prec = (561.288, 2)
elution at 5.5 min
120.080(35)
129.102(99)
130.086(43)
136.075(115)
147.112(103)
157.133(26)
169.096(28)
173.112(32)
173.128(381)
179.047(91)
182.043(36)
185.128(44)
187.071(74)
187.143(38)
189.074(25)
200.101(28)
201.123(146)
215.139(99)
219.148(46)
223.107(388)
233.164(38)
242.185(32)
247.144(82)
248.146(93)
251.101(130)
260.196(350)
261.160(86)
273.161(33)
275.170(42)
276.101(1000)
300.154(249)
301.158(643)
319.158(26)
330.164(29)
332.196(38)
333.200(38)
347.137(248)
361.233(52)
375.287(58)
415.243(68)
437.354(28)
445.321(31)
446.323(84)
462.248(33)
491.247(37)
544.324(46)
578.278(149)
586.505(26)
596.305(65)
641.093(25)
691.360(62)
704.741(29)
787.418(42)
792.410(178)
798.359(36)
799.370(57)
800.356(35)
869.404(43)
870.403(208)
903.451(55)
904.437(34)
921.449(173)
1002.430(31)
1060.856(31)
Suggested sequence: SLETLSSEQK - firm, 99%
PTMs: none
Chemical formula: C46H80N12O20
Calculated mass: 1120.5612 Da
Matched intensity: 22%
Cleavages seen: 7 of 9
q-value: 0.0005
Identified fragments:
- y1-H2O, 129.102
- y1-NH3, 130.086
- y1, 147.112
- a2, 173.128
- b2, 201.123
- y2, 275.170
- b3, 330.164
- y4, 491.247
- y5, 578.278
- y6, 691.360
- y7, 792.410
- y8-H2O, 903.451
- y8, 921.449

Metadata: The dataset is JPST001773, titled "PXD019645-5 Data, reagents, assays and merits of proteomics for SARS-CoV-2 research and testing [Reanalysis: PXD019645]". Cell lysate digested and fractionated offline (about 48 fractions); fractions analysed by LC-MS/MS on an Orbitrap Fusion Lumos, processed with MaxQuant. Proteins were cut into peptides with trypsin. Run on Orbitrap Fusion Lumos.